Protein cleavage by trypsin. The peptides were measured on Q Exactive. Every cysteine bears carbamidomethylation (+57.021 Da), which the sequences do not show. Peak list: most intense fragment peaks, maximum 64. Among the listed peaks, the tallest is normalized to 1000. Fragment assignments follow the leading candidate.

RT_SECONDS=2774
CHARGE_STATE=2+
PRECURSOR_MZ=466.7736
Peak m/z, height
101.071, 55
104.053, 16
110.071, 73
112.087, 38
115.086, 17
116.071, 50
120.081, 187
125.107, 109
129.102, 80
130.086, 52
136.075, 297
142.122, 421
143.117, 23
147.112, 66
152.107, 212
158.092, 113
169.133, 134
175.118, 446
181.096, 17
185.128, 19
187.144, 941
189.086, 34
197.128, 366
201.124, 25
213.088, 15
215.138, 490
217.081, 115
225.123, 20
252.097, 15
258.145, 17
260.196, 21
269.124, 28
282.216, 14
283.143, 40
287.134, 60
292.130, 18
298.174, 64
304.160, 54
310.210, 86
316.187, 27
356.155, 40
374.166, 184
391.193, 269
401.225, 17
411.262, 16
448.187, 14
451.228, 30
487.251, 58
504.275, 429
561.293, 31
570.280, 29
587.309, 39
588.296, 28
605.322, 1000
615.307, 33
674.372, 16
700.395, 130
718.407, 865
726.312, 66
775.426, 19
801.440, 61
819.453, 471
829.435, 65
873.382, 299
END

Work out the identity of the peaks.
175.118 -> y1 +R | 304.160 -> y2 +E | 391.193 -> y3 +S | 504.275 -> y4 +L | 605.322 -> y5 +T | 718.407 -> y6 +L | 819.453 -> y7 +T | 215.138 -> b2 +LT | 158.092 -> y1-NH3 | 287.134 -> y2-NH3 | 374.166 -> y3-NH3 | 487.251 -> y4-NH3 | 587.309 -> y5-H2O | 588.296 -> y5-NH3 | 700.395 -> y6-H2O | 801.440 -> y7-H2O | 401.225 -> y7-H2O^2+ | 197.128 -> b2-H2O | 310.210 -> b3-H2O | 411.262 -> b4-H2O | 187.144 -> a2 | 189.086 -> internal SE-CO | 201.124 -> internal LS | 217.081 -> internal SE | 298.174 -> internal TLT-H2O | 316.187 -> internal TLT | 112.087 -> imm(R-NH3)

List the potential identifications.
#1 LTLTLSER | 0.99

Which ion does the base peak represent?
The m/z 605.322 peak is y5, meaning the last 5 residues (TLSER), charge 1+.

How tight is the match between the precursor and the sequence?
By calculation the m/z is 466.7742, which means an error of -1.3 ppm.

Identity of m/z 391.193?
The ion y3 gives the peak at m/z 391.193; it corresponds to the last 3 residues (SER), charge 1+.